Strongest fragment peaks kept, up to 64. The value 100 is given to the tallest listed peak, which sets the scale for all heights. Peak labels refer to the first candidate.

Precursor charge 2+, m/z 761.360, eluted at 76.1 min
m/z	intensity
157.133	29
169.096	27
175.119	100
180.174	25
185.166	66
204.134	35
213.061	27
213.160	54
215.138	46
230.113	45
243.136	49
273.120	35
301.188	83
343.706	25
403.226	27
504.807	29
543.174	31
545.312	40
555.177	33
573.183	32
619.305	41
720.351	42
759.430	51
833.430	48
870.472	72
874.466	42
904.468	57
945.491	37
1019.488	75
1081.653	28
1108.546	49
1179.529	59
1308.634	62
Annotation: {"175.12": "y1 +R", "619.31": "y5", "720.35": "y6 +T", "833.43": "y7 +L", "904.47": "y8 +A", "1019.49": "y9 +D", "1179.53": "y10 +C(+57.02)", "230.11": "b2 +QT", "273.12": "internal TGN"}
Ranked matches:
#1 QTIC(+57.02)DALTGNLC(+57.02)R (99%)
Modified residues: carbamidomethylation on C4 and carbamidomethylation on C12 | Bonds covered: 8 of 12 | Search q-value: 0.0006 | Protein match: Xanthine dehydrogenase, iron-sulfur cluster and FAD-binding subunit A (xdhA, Q1LPZ7) | Neutral mass: 1520.705 Da

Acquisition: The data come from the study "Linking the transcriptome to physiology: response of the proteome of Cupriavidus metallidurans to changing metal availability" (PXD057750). Biological source: Cupriavidus metallidurans CH34. The proteins underwent trypsin digestion. MS/MS on Orbitrap Exploris 480, fragmentation by HCD.